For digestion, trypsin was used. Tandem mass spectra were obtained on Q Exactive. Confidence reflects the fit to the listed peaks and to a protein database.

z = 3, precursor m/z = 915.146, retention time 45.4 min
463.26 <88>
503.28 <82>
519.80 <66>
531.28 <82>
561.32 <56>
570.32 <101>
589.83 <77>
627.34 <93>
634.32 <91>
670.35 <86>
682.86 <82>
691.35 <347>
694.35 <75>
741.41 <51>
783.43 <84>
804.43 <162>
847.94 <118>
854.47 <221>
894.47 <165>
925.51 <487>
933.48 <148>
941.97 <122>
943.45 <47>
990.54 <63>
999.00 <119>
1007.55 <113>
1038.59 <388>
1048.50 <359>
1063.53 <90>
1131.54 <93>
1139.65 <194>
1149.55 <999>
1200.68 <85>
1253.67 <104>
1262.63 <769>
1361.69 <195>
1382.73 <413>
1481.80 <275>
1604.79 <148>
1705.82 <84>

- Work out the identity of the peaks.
  y4 503.28
y5 +M 634.32
y6 +G 691.35
y7 +L 804.43
y8 +E 933.48
y9 +D 1048.50
y10 +T 1149.55
y11 +I 1262.63
y12 +V 1361.69
y15 +GGE 1604.79
y16 +T 1705.82
b6 670.35
b7 +L 783.43
b8 +A 854.47
b9 +A 925.51
b9(2+) 463.26
b10 +L 1038.59
b10(2+) 519.80
b11 +T 1139.65
b11(2+) 570.32
b13 +GG 1253.67
b13(2+) 627.34
b14 +E 1382.73
b15 +V 1481.80
b15(2+) 741.41
y10-H2O 1131.54
b11-H2O(2+) 561.32
b12-H2O(2+) 589.83
b14-H2O(2+) 682.86

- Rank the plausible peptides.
  KANLQDLAALTGGEVITDELGMNLEK (0.99)

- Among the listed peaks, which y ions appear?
  y4, y5, y6, y7, y8, y9, y10, y11, y12, y15 and y16.

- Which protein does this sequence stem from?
  Chaperonin CPN60, mitochondrial (CPN60, P29197), residues 316 to 341; it is shared, with other genes numbering 1.